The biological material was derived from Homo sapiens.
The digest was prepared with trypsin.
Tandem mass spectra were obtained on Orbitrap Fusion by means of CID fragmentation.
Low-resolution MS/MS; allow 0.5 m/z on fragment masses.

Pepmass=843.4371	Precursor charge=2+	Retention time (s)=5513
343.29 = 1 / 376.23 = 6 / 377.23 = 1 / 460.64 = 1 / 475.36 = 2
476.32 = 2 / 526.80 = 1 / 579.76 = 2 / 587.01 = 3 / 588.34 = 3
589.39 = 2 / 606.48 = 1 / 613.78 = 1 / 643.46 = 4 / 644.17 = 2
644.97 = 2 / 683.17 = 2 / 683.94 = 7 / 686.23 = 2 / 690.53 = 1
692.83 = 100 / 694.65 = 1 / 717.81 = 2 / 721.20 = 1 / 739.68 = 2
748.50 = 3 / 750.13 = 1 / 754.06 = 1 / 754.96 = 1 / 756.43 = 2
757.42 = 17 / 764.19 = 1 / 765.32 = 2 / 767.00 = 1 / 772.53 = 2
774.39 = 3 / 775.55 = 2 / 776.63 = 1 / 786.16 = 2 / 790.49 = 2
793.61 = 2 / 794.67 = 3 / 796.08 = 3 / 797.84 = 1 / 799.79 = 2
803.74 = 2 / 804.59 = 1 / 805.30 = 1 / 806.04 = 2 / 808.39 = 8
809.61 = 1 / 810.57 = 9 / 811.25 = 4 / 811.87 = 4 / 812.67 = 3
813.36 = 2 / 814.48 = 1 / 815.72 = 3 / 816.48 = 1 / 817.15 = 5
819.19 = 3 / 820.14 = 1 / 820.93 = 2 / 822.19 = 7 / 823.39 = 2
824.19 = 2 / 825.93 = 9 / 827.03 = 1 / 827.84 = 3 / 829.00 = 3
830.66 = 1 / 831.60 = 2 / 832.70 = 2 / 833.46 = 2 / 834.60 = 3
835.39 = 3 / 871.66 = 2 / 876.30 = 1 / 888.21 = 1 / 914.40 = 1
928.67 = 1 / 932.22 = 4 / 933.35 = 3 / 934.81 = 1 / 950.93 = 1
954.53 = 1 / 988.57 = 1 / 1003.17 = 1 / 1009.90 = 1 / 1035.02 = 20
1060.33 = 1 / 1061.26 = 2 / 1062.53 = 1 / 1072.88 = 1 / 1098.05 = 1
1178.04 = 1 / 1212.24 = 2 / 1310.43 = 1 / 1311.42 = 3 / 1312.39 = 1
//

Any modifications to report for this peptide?
Affirmative: acetylation on the N-terminus and a TMT 6/10/11-plex tag on K14.

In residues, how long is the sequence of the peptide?
The peptide has 14 residues.

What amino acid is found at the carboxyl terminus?
It is lysine (K).

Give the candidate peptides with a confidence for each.
[+42.0106]-MEPPEGAGTGEIVK[+229.1629] (good, 95%)

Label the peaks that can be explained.
  692.83 y12^2
  757.42 y5-NH3
  376.23 y1
  811.25 b8
  774.39 y5
  588.34 y3
  475.36 y2
  775.55 y5+i
  377.23 y1+i

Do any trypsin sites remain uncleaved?
No site was missed.

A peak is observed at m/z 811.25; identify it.
The ion b8 accounts for m/z 811.25: the first 8 residues (MEPPEGAG), charge 1+.

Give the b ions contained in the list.
b8.